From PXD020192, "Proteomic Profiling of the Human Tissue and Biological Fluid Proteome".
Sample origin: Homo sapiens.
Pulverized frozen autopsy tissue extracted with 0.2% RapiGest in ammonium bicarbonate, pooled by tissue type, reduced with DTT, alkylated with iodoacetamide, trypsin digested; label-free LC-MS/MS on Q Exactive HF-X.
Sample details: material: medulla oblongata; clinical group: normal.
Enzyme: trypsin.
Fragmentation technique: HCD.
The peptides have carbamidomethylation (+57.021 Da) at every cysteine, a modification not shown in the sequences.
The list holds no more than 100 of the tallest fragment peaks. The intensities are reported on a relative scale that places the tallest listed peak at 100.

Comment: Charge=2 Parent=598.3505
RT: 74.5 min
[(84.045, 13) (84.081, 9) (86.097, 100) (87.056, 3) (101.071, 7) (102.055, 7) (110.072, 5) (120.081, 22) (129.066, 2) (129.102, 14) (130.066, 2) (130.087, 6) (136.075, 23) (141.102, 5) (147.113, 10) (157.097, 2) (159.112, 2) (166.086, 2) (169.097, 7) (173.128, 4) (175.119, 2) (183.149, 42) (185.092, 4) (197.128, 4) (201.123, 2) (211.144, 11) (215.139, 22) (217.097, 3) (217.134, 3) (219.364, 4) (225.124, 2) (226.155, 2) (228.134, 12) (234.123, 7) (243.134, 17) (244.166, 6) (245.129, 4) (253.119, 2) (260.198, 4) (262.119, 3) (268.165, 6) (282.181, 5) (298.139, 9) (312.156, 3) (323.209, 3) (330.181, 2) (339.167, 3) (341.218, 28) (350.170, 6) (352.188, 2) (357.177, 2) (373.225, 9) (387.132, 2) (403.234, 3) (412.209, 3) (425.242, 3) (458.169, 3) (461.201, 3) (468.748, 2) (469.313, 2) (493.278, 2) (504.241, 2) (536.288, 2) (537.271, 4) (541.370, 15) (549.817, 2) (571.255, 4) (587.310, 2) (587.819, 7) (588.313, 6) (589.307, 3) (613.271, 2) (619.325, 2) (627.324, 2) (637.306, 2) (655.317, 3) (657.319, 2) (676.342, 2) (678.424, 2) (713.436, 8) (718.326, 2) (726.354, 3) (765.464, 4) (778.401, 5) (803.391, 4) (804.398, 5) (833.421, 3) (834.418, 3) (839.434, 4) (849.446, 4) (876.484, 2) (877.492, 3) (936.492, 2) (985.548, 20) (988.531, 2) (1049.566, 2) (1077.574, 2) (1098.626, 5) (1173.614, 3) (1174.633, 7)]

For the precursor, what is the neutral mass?
Computed: 1194.686 Da. Method: (m/z − 1.00728) × 2.

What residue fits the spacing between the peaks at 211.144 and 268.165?
Spacing 57.021 -> glycine (G), residue mass 57.021.

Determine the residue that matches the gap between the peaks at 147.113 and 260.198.
The gap equals 113.085 and corresponds to leucine or isoleucine (L/I), which has a residue mass of 113.084.

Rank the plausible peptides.
PIGYSHPALLK
P(correct): 0.90

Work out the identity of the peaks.
immonium K-NH3: 84.08
immonium L/I: 86.10
immonium H: 110.07
y1-H2O: 129.10
y1-NH3: 130.09
immonium Y: 136.08
int PA-CO: 141.10
y1: 147.11
int PA: 169.10
a2: 183.15
b2: 211.14
y2: 260.20
b3: 268.17
int PAL: 282.18
b8++: 412.21
b9++: 468.75
y9++: 493.28
y5: 541.37
y10++: 549.82
a6: 627.32
b6-H2O: 637.31
b6: 655.32
y6: 678.42
y7: 765.46
b9: 936.49
y9: 985.55
b10: 1049.57
y10: 1098.63

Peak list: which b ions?
b2, b3, b6, b8, b9 and b10.

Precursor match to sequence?
Theory gives m/z 598.3453; the error is then +8.7 ppm.

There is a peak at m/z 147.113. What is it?
The signal at m/z 147.113 corresponds to y1, namely the last residue (K), charge 1+.